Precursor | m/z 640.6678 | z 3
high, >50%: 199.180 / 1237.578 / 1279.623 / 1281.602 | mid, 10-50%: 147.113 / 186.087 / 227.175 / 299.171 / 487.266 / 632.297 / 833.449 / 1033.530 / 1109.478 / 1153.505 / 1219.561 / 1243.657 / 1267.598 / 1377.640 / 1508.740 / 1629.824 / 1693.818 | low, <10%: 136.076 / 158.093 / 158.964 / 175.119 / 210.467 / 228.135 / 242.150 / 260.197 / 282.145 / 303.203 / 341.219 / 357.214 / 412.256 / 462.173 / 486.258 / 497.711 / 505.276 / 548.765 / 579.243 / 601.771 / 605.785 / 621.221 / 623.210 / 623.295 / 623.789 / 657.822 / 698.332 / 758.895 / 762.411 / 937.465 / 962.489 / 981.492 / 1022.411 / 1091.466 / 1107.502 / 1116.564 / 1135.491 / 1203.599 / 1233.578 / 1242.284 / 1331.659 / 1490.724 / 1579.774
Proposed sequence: LINALQSM(+15.99)AEAEKW(+15.99)GVK
Confidence: 90%
Other possibilities: none in contention
Error: -0.4 ppm
Share of listed intensity explained: 34%
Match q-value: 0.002
Protein: Uncharacterized protein (NCAV_1162, A0A2K5ARU7)
Residues: 226-242
Species: Candidatus Nitrosocaldus
Neutral mass: 1918.982 Da
Order not fixed by the main ion series: S7-M8, E12-K13, G15-V16
Ion assignments:
m/z 147.11: y1
m/z 199.18: a2
m/z 227.18: b2
m/z 299.17: int(INA)
m/z 303.20: y3
m/z 341.22: b3
m/z 412.26: b4
m/z 487.27: y4-18
m/z 505.28: y4
m/z 698.33: y12^2
m/z 762.41: y6
m/z 833.45: y7
m/z 962.49: y8
m/z 1033.53: y9
m/z 1116.56: y10-64
m/z 1203.60: y11-64
m/z 1267.60: y11
m/z 1331.66: y12-64
m/z 1377.64: y12-18
m/z 1490.72: y13-18
m/z 1508.74: y13
m/z 1579.77: y14
m/z 1629.82: y15-64
m/z 1693.82: y15

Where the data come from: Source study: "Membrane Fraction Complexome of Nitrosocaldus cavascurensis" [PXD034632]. The material is from Candidatus Nitrosocaldus cavascurensis. Sample details: material: cell membrane fraction; medium: freshwater medium with 1 mM ammonium chloride and 1 mM pyruvate; setting: bioreactor batch culture at 68 °C, pH 7.0; extract: n-dodecyl-beta-D-maltoside solubilized membrane proteins, blue-native PAGE gel bands. Digested with trypsin. Acquisition was done on Q Exactive HF. Charge deconvolution was applied to those fragments whose charge was readable.